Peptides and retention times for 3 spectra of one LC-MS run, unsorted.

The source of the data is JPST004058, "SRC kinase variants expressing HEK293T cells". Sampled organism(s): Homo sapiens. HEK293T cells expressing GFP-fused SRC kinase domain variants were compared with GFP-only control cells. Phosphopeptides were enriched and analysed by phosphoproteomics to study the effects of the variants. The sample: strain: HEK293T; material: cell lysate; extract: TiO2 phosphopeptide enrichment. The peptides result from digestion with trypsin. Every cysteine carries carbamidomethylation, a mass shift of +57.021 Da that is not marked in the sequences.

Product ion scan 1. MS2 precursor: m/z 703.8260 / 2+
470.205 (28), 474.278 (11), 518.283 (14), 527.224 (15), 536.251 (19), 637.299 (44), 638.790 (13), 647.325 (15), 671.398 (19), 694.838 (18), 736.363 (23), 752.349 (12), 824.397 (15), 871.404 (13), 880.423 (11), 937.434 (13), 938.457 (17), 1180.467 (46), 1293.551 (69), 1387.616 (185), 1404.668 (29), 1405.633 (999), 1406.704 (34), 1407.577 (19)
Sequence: IIY[Phospho]GGSVTGATCK
Confidence: 0.99
Peak assignments: {"b3": 470.205, "b4": 527.224, "y5": 536.251, "y6": 637.299, "y7": 736.363, "b7-H2O": 752.349, "b8": 871.404, "y9": 880.423, "y10": 937.434, "y11": 1180.467, "y12": 1293.551}
RT (min): 22.7

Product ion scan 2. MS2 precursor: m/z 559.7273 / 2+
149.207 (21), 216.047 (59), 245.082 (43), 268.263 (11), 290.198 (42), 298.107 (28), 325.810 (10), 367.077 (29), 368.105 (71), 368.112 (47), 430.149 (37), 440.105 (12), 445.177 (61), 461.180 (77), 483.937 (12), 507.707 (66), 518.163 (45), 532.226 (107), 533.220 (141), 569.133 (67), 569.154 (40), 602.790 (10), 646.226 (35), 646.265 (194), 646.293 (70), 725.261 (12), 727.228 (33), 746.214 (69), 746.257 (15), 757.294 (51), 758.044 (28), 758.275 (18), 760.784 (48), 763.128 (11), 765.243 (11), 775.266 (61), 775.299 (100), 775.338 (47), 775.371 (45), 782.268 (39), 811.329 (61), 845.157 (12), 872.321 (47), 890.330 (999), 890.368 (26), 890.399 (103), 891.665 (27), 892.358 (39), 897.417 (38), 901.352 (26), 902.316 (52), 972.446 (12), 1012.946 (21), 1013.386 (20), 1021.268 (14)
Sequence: DIDENAY[Phospho]AK
Confidence: 0.99
Peak assignments: {"y3": 461.180, "y4": 532.226, "y5": 646.265, "y6-H2O": 757.294, "y6-NH3": 758.275, "y6": 775.299, "y7-H2O": 872.321, "y7": 890.330}
RT (min): 14.0

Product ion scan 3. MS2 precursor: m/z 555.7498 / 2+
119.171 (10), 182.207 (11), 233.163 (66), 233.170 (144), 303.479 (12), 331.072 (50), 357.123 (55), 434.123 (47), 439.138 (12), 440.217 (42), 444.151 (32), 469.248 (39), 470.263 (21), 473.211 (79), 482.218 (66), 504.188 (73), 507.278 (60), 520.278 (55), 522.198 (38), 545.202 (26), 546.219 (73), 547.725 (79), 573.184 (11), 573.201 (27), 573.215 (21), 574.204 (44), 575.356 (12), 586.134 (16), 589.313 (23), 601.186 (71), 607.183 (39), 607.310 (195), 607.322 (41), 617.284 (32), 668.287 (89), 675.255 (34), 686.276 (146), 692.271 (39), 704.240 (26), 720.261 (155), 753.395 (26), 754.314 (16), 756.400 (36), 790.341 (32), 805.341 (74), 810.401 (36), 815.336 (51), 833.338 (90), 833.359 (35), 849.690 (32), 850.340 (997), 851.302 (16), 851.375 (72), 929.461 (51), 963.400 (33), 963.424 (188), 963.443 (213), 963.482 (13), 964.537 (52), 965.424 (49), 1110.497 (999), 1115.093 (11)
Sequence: FLY[Phospho]SELMK
Confidence: 0.99
Peak assignments: {"a2": 233.163, "internal LY[Phospho]S": 444.151, "y7-H2O²⁺": 473.211, "y7²⁺": 482.218, "b3": 504.188, "y4": 520.278, "y5": 607.310, "a5": 692.271, "b5": 720.261, "b6-H2O": 815.336, "b6": 833.338, "y6": 850.340, "y7": 963.424, "precursor": 1110.497}
RT (min): 38.0